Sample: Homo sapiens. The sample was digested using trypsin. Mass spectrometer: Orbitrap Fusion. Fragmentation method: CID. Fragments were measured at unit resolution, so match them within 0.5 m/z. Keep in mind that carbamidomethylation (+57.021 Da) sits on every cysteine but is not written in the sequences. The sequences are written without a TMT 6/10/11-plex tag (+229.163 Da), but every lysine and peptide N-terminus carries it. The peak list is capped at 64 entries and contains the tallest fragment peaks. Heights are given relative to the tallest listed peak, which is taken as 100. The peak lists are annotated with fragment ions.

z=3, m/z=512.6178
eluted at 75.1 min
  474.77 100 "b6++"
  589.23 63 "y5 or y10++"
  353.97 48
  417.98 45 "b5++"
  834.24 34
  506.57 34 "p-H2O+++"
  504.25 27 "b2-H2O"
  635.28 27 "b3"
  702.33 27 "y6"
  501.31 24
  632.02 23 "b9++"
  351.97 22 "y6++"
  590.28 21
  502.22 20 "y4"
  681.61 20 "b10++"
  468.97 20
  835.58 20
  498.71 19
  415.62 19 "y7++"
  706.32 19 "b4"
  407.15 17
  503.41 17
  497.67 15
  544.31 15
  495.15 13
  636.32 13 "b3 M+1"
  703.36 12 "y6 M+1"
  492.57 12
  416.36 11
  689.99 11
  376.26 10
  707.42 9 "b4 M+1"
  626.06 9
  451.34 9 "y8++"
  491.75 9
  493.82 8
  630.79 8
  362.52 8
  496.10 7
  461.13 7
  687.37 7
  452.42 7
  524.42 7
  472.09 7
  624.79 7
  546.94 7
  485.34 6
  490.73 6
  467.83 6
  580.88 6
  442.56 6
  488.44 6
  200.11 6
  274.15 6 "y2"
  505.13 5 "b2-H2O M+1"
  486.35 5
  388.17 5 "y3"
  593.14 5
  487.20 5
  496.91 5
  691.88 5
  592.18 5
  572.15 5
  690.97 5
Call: EYLAQLSNNVR - confident
Modifications: only the fixed ones; Explained intensity: 51%; Cleavages seen: 8 of 10; From protein: Divergent protein kinase domain 2A (DIPK2A, Q8NDZ4); Position in protein: 420-430; Neutral mass: 1534.832 Da; Order not fixed by the main ion series: E1-L3